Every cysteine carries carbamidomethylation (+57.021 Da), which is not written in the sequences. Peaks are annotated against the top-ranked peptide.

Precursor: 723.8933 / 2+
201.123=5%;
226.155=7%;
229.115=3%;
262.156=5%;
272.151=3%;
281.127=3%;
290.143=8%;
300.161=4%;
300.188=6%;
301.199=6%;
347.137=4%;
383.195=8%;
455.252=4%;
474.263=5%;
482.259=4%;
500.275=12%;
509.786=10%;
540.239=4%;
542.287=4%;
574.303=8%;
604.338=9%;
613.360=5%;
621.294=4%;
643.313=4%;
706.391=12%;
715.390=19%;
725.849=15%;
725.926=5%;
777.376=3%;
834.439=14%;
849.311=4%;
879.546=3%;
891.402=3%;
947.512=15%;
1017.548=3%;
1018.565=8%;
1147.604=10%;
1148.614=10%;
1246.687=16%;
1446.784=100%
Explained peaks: 290.14 (y2 +DR), 604.34 (y5 +SKV), 834.44 (y7 +ET), 947.51 (y8 +L), 474.26 (y8²⁺), 1018.57 (y9 +A), 509.79 (y9²⁺), 1147.60 (y10 +E), 574.30 (y10²⁺), 1246.69 (y11 +V), 201.12 (b2 +SL), 300.19 (b3 +V), 500.28 (b5 +EA), 613.36 (b6 +L), 482.26 (b5-H2O), 715.39 (prec-NH3²⁺), 1446.78 (prec), 1148.61 (y10+i)
Candidate peptides: {"SLVEALETSKVDR": "99%"}
Mods: none | Formula: C61H107N17O23 | Monoisotopic mass: 1445.7726 Da | Mass error: -0.4 ppm | Intensity explained: 70% | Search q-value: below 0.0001 | Protein's organism: Caulobacter vibrioides | Stretches of unproven order: S1-L2, E7-T8, S9-V11, D12-R13

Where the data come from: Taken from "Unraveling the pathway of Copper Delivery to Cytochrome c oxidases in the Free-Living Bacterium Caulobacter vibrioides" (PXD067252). This sample is of Caulobacter vibrioides NA1000 origin. The sample: strain: NA1000; material: whole cells. The enzyme used for digestion was trypsin. Instrument | timsTOF Pro.